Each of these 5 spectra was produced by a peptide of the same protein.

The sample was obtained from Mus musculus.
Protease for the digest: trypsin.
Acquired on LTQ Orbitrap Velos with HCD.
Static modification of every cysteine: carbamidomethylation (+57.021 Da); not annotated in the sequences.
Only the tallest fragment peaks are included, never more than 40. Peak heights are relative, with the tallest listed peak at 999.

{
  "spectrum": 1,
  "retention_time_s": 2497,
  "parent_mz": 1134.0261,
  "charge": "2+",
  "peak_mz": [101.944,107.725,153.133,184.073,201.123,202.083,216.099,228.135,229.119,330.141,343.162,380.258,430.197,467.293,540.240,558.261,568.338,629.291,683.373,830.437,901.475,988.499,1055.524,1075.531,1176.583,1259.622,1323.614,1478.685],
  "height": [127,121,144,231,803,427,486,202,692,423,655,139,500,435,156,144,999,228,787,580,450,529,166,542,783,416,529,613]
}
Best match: DLNSQADSLM(ox)TSSAFDTSQVK(+6)
Confidence in the match: secure
Fragment assignments: 153.133: y(1); 184.073: NS-H2O internal; 201.123: a(2); 202.083: NS internal; 216.099: SQ internal; 228.135: LN internal; 229.119: b(2); 330.141: NSQ internal; 343.162: b(3); 380.258: y(3); 430.197: b(4); 467.293: y(4); 540.240: b(5)-H2O; 558.261: b(5); 568.338: y(5); 629.291: b(6); 683.373: y(6); 830.437: y(7); 901.475: y(8); 988.499: y(9); 1075.531: y(10); 1176.583: y(11); 1259.622: y(12)-CH4SO; 1323.614: y(12)

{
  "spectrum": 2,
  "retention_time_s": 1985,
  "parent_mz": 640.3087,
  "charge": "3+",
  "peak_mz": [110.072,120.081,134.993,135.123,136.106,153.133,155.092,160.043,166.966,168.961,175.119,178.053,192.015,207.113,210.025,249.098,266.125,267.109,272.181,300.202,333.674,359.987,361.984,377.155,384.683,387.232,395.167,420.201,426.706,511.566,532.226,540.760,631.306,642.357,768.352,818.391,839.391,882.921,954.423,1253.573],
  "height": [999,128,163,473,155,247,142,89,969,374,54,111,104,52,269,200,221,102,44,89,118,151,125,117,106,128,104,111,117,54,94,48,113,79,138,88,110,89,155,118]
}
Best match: HQEHK(+6)GEIDAHEDSFK(+6)
Confidence in the match: secure
Fragment assignments: 110.072: Imm-H; 120.081: Imm-F; 135.123: y(1)-H2O; 136.106: y(1)-NH3; 153.133: y(1); 249.098: b(2)-NH3; 266.125: b(2); 267.109: EH internal; 272.181: HK(+6) internal; 300.202: y(2); 333.674: b(5)++; 377.155: b(3)-H2O; 384.683: y(6)++; 387.232: y(3); 395.167: b(3); 420.201: y(7)++; 426.706: b(7)++; 532.226: b(4); 540.760: b(9)++; 631.306: y(5); 768.352: y(6); 818.391: y(14)-H2O++; 839.391: y(7); 882.921: y(15)-NH3++; 954.423: y(8); 1253.573: y(11)

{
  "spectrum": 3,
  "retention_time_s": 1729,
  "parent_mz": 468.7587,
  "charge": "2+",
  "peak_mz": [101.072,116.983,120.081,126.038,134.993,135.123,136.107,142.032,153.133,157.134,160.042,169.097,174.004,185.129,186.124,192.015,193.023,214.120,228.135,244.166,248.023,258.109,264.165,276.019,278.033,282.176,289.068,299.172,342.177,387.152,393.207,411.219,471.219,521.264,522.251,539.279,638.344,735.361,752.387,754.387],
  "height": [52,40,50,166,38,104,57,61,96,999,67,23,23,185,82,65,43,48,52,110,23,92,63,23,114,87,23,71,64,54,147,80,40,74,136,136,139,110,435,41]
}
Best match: AINVQEEK(+6)
Confidence in the match: secure
Fragment assignments: 101.072: Imm-Q; 135.123: y(1)-H2O; 136.107: y(1)-NH3; 153.133: y(1); 157.134: a(2); 185.129: b(2); 186.124: NV-CO internal; 214.120: NV internal; 228.135: IN internal; 258.109: QE internal; 264.165: y(2)-H2O; 282.176: y(2); 299.172: b(3); 342.177: NVQ internal; 387.152: QEE internal; 393.207: y(3)-H2O; 411.219: y(3); 471.219: NVQE internal; 521.264: y(4)-H2O; 522.251: y(4)-NH3; 539.279: y(4); 638.344: y(5); 735.361: y(6)-NH3; 752.387: y(6)

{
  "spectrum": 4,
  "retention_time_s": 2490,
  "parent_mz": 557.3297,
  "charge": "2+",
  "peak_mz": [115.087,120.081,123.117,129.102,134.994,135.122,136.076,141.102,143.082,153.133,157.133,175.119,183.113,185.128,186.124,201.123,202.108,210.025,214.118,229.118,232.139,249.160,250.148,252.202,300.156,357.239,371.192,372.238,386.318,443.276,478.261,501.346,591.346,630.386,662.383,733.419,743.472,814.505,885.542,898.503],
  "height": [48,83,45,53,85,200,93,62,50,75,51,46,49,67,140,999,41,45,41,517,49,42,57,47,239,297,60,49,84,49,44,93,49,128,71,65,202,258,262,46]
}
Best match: DLAALEDK(+6)VK(+6)
Confidence in the match: secure
Fragment assignments: 115.087: AA-CO internal; 135.122: y(1)-H2O; 143.082: AA internal; 153.133: y(1); 157.133: LA-CO internal; 185.128: LA internal; 201.123: a(2); 229.118: b(2); 250.148: DK(+6) internal; 252.202: y(2); 300.156: b(3); 371.192: b(4); 372.238: y(6)++; 386.318: y(3); 443.276: y(8)++; 478.261: EDK(+6)V internal; 501.346: y(4); 630.386: y(5); 743.472: y(6); 814.505: y(7); 885.542: y(8)

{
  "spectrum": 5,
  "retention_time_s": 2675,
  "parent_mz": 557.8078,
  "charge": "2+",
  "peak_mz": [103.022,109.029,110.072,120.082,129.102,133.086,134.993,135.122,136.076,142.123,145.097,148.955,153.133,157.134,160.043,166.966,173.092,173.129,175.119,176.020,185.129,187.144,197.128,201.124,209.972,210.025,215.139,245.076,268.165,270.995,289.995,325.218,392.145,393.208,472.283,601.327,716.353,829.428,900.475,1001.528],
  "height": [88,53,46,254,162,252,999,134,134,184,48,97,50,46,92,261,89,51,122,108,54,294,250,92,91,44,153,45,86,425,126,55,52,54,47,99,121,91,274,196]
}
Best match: ITALDEFATK(+6)
Confidence in the match: secure
Fragment assignments: 120.082: Imm-F; 135.122: y(1)-H2O; 153.133: y(1); 187.144: a(2); 197.128: b(2)-H2O; 215.139: b(2); 268.165: b(3)-H2O; 325.218: y(3); 392.145: DEF internal; 472.283: y(4); 601.327: y(5); 716.353: y(6); 829.428: y(7); 900.475: y(8); 1001.528: y(9)

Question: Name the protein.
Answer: Spectrin alpha chain, non-erythrocytic 1 (Sptan1, P16546).